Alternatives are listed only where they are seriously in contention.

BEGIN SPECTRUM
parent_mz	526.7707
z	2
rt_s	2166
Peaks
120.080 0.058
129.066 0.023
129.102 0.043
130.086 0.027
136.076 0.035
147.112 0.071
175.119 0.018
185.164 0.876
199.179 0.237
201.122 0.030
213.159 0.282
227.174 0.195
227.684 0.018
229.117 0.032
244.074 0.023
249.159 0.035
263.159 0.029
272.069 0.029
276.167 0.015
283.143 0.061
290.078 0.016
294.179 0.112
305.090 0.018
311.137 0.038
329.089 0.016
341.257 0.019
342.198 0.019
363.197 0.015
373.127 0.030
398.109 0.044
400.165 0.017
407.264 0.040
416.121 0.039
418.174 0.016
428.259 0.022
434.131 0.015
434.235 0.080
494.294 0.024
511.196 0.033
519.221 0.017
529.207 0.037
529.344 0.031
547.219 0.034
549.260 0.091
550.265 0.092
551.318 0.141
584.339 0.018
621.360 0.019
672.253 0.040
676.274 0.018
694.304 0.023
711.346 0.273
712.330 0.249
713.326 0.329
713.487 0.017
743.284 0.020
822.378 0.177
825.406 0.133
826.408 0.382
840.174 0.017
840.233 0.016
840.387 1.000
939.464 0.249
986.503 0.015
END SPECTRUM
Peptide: LVEC(cam)GSLFK
Posterior probability: 0.90
Modifications: carbamidomethylation on C4
Chemical formula: C47H77N11O14S
Calculated mass: 1051.5372 Da
Intensity explained: 58%
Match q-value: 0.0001
Source protein: Plexin-B2 (PLXNB2, O15031)
Protein positions: 109-117
Organism: Homo sapiens
Observed mass: 1051.527 Da
Order taken from the database: none
Fragment assignments:
120.08: imm. F
129.10: y1-H2O
130.09: y1-NH3
147.11: y1
185.16: a2
201.12: internal-SL
213.16: b2
229.12: internal-VE
272.07: internal-EC(cam)-H2O
276.17: y2-H2O
290.08: internal-EC(cam)
294.18: y2
305.09: internal-C(cam)GS
342.20: b3
407.26: y3
418.17: internal-C(cam)GSL
434.13: internal-EC(cam)GS
494.29: y4
551.32: y5
711.35: y6
822.38: y7-H2O
840.39: y7
939.46: y8

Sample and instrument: The sample derives from Homo sapiens. Experimental condition: material: colon biopsy tissue; clinical group: severe ulcerative colitis; treatment: none (no infliximab history). Digestion enzyme: trypsin. The instrument was Orbitrap Exploris 480, and the fragmentation method was HCD.